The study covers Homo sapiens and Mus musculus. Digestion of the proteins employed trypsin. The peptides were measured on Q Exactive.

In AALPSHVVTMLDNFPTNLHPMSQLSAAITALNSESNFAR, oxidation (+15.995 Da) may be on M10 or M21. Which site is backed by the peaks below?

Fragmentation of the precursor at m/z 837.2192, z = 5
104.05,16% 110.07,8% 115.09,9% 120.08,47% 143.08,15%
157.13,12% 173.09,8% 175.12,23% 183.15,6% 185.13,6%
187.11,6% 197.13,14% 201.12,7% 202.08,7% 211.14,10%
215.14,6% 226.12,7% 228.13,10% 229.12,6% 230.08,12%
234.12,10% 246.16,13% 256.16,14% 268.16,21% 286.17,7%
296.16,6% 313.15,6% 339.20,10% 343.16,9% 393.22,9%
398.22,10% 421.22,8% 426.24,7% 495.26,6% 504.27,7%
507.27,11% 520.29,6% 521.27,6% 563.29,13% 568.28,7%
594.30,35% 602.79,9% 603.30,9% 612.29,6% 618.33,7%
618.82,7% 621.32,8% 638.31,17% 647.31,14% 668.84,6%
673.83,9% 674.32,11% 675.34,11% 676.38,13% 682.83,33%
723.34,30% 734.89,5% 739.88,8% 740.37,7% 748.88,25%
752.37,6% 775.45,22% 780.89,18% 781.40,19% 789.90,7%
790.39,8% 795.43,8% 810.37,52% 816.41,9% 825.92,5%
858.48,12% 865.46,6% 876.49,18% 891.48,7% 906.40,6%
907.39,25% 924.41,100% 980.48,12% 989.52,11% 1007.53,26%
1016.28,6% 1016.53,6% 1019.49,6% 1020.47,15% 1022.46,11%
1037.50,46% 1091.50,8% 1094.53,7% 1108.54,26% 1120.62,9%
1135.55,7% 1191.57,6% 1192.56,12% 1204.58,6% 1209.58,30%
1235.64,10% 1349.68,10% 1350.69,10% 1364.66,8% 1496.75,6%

The modified residue is M21: AALPSHVVTMLDNFPTNLHPM(+15.99)SQLSAAITALNSESNFAR. The ions b_13++ at 675.34, b_14++ at 748.88 and b_10 at 1007.53 fit M21 and not M10.

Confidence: 99%
Labelled peaks:
m/z 924.41: y_8
m/z 810.37: y_7
m/z 120.08: imm. F
m/z 1037.50: y_9
m/z 594.30: y_5
m/z 723.34: y_6
m/z 1209.58: y_11
m/z 1007.53: b_10
m/z 1108.54: y_10
m/z 748.88: b_14++
m/z 907.39: y_8-NH3
m/z 175.12: y_1
m/z 775.45: b_8
m/z 268.16: AIT-H2O internal
m/z 876.49: b_9
m/z 104.05: imm. M
m/z 143.08: b_2
m/z 1020.47: y_9-NH3
m/z 197.13: IT-H2O internal
m/z 256.16: b_3
m/z 246.16: y_2
m/z 676.38: b_7
m/z 563.29: PTNLH internal
m/z 230.08: DN internal
m/z 1192.56: y_11-NH3
m/z 157.13: AL-CO internal
m/z 858.48: b_9-H2O
m/z 675.34: b_13++
m/z 989.52: b_10-H2O
m/z 507.27: y_4
m/z 211.14: LP internal
m/z 1350.69: b_13 isotope
m/z 1235.64: b_12
m/z 228.13: NL internal
m/z 1349.68: b_13
m/z 1120.62: b_11
m/z 115.09: a_2
m/z 343.16: LDN internal
m/z 393.22: y_3
m/z 173.09: TA internal
m/z 739.88: b_14-H2O++
m/z 421.22: PSHV internal
m/z 1091.50: y_10-NH3
m/z 110.07: imm. H
m/z 426.24: PTNL internal
m/z 202.08: NS internal
m/z 618.33: b_12++
m/z 201.12: VT internal
m/z 286.17: AIT internal
m/z 740.37: b_14-NH3++
m/z 504.27: b_10++
m/z 185.13: AL internal
m/z 313.15: PTN internal
m/z 906.40: y_8-H2O
m/z 183.15: LP-CO internal
m/z 1496.75: b_14
m/z 495.26: b_10-H2O++
m/z 1019.49: y_9-H2O
m/z 229.12: LD internal
m/z 215.14: IT internal
m/z 1191.57: y_11-H2O